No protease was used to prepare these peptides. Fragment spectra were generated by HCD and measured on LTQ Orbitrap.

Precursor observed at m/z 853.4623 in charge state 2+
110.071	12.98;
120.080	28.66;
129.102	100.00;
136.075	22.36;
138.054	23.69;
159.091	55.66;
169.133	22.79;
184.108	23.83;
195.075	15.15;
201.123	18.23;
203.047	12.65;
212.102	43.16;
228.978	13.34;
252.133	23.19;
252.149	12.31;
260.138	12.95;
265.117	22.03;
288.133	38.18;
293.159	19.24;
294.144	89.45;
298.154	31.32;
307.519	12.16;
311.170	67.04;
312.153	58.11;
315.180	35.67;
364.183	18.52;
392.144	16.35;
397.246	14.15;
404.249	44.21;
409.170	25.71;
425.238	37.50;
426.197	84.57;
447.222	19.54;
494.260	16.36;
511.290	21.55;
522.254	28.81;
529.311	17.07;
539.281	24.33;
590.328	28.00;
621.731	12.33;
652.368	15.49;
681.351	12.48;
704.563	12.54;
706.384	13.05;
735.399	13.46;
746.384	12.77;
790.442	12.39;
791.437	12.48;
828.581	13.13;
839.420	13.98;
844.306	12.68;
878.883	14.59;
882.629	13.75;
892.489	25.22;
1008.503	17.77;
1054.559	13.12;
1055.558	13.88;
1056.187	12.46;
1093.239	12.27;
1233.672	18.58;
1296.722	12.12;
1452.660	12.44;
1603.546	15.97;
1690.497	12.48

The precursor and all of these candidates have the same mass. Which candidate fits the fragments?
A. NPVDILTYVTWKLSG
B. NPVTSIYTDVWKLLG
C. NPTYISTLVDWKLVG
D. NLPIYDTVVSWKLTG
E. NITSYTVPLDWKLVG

Result: A, NPVDILTYVTWKLSG.

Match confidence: secure
Peak annotations: 136.075 immonium Y, 159.091 immonium W, 184.108 a2, 195.075 b2-NH3, 201.123 int. VT, 212.102 b2, 260.138 int. TW-CO, 265.117 int. TY, 288.133 int. TW, 293.159 b3-H2O, 294.144 b3-NH3, 311.170 b3, 312.153 int. PVD, 315.180 int. WK, 364.183 int. TYV, 404.249 y4, 409.170 b4-NH3, 425.238 int. PVDI, 426.197 b4, 522.254 b5-NH3, 529.311 int. TWKL, 539.281 b5, 590.328 y5, 652.368 b6, 735.399 b7-H2O, 790.442 y7, 1054.559 y9, 1055.558 y9 isotope